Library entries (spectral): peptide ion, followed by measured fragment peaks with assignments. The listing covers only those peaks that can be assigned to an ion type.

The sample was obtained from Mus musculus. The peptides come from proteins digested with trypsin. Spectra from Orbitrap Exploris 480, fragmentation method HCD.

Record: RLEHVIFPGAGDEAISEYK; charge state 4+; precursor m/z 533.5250
173.127 ... 272 [IS-CO internal]
201.125 ... 303 [IS internal]
226.118 ... 292 [PGA internal]
310.177 ... 544 [y2]
318.185 ... 222 [b5²⁺]
374.726 ... 420 [b6²⁺]
398.169 ... 443 [PGAGD internal]
448.263 ... 623 [b7²⁺]
525.299 ... 428 [b9²⁺]
526.251 ... 948 [y4]
536.296 ... 330 [b4]
639.338 ... 679 [y5]
710.373 ... 702 [y6]
711.364 ... 276 [b13²⁺]
748.446 ... 999 [b6]
895.516 ... 933 [b7]
ID confidence: 0.99